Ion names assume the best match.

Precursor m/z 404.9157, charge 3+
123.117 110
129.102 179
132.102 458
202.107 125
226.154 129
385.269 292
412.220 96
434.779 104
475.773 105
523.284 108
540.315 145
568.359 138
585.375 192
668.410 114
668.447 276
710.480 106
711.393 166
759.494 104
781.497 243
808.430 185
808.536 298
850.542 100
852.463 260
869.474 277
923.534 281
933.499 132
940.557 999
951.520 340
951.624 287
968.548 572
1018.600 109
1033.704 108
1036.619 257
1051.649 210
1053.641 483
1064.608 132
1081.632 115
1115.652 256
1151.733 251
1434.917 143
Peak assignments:
m/z 132.102: y1 +L
m/z 226.154: b2 +KP
m/z 540.315: b5 +SLN
m/z 668.410: b6 +K
m/z 869.474: b8 +SN
m/z 968.548: b9 +V
m/z 1081.632: b10 +L
m/z 523.284: b5-NH3
m/z 852.463: b8-NH3
m/z 951.520: b9-NH3
m/z 475.773: b9-H2O++
m/z 1064.608: b10-NH3
m/z 940.557: a9
m/z 1053.641: a10
m/z 412.220: int PSLN
Match: KPSLNKSNVLL
Chance of being right: 99%
Share of listed intensity explained: 48%
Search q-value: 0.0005
Taxon: Homo sapiens
Residues the ladder does not order: K1-P2, S3-N5, S7-N8

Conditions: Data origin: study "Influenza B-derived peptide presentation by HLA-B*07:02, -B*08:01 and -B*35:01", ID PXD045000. The biological source of the sample is Homo sapiens. Sample conditions: strain: C1R.B*07:02; material: B-lymphoblastoid cells; genotype: transfected with HLA-B*07:02; treatment: uninfected; extract: HLA class I peptides immunopurified with W6/32 antibody; fraction: pool 7. No enzymatic digestion preceded the measurement of these peptides. Measured on Q Exactive.